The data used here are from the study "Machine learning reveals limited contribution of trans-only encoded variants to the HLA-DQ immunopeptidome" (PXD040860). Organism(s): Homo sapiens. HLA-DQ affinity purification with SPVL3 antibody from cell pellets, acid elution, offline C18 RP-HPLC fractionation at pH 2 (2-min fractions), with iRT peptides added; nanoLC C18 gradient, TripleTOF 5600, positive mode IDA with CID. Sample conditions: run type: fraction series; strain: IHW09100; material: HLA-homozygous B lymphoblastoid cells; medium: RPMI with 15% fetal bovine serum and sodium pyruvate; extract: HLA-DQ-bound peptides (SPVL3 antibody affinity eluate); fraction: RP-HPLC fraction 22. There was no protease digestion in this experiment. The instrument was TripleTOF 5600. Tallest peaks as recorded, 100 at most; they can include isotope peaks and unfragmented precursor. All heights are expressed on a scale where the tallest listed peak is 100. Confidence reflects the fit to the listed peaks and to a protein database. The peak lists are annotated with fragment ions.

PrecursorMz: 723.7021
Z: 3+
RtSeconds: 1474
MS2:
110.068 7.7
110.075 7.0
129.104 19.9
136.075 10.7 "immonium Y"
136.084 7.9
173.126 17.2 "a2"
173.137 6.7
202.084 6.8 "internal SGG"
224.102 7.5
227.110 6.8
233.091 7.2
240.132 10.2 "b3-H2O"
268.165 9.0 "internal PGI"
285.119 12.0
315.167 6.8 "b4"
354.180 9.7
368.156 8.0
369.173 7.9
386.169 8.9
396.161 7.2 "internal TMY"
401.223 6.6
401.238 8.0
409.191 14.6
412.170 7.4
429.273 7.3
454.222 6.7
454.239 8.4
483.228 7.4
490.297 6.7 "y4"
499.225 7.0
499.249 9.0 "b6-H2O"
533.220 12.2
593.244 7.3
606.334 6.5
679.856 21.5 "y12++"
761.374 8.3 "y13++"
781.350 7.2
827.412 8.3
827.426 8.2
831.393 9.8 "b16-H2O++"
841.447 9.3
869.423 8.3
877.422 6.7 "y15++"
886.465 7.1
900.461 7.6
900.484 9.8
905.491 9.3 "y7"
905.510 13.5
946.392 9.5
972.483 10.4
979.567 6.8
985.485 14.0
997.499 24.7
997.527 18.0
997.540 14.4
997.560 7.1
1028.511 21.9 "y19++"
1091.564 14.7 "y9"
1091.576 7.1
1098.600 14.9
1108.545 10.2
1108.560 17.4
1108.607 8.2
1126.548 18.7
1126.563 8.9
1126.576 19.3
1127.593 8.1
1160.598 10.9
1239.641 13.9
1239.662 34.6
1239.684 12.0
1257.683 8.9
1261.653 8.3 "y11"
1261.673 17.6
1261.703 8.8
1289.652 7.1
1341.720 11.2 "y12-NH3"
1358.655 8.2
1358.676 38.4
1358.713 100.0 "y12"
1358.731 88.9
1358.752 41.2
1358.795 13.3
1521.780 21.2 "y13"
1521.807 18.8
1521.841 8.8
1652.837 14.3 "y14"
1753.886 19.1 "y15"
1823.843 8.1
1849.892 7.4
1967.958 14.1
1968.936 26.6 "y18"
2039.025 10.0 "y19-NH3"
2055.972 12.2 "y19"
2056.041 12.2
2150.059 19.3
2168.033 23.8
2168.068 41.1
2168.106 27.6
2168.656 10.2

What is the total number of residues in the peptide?
Residue count: 20.

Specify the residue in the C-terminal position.
Threonine, symbol T.

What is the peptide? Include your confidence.
LSGGTTMYPGIADRMQKEIT (99%)